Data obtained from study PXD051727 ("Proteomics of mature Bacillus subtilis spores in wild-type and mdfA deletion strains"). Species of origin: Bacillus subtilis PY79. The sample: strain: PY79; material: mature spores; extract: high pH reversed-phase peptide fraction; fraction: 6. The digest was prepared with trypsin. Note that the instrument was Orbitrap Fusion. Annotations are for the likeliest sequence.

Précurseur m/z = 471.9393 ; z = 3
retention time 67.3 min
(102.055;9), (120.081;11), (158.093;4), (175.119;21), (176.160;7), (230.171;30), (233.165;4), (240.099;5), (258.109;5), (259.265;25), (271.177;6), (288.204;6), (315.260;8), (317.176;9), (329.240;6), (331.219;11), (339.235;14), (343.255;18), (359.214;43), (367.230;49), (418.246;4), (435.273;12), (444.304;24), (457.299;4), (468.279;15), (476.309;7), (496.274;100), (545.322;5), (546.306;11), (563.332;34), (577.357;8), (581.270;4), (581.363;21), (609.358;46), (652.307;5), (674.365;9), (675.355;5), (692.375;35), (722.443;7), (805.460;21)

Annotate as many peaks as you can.
175.119 -> y1+ +R, 288.204 -> y2+ +L, 435.273 -> y3+ +F, 563.332 -> y4+ +Q, 692.375 -> y5+ +E, 805.460 -> y6+ +L, 367.230 -> b1+ +(+229.16)-H, 496.274 -> b2+ +E, 609.358 -> b3+ +L, 722.443 -> b4+ +L, 158.093 -> y1-NH3+, 271.177 -> y2-NH3+, 418.246 -> y3-NH3+, 545.322 -> y4-H2O+, 546.306 -> y4-NH3+, 674.365 -> y5-H2O+, 675.355 -> y5-NH3+, 339.235 -> a1+, 468.279 -> a2+, 581.363 -> a3+, 240.099 -> internal-EQ-H2O, 258.109 -> internal-EQ, 102.055 -> imm. E, 120.081 -> imm. F, 230.171 -> intact tag

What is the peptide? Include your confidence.
(+229.16)-HELLEQFLR
Estimated probability: 0.99
Also possible: n/a